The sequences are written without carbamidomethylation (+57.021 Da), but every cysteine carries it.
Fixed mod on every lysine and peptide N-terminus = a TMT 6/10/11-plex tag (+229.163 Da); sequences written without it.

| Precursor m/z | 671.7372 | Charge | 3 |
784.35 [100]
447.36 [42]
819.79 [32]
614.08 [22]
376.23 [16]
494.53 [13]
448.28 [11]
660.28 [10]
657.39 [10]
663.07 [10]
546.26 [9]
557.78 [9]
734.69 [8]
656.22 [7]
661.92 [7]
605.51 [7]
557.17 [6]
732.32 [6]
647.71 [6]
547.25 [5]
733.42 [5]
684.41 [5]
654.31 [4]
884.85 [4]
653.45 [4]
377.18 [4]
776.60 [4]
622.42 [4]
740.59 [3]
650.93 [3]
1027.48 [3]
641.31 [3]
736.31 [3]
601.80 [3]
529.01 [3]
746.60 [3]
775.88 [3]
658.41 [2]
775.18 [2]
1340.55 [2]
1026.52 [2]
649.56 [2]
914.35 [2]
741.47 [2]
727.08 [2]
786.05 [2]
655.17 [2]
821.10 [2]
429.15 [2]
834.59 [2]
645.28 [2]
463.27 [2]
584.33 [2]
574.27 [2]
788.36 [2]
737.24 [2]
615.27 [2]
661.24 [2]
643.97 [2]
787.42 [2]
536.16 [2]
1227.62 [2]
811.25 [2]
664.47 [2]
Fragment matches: 376.23 y1+ | 447.36 y2+ | 641.31 y10++ | 732.32 b5+ | 557.78 b9++ | 614.08 b10++ | 734.69 b12++ | 784.35 b13++ | 819.79 b14++ | 657.39 y4-NH3+ | 546.26 y3+ or a3+ | 377.18 y1+ 13C | 448.28 y2+ 13C | 658.41 y4-NH3+ 13C
Interpretation: ACISAPINGLLQVAK - very strong
Calculated mass: 2012.1858 Da
Bonds covered: 6 of 14
Neutral mass: 2012.190 Da

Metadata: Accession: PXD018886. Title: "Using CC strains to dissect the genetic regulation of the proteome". The sample was prepared from Mus musculus. The sample: material: liver; strain: Collaborative Cross inbred strains (mixed); mixed: 10 Collaborative Cross mice of both sexes plus pooled reference channel. Peptides were generated by digestion with trypsin. The instrument was Orbitrap Fusion Lumos, and the fragmentation method was CID. Low-resolution MS/MS; allow 0.5 m/z on fragment masses.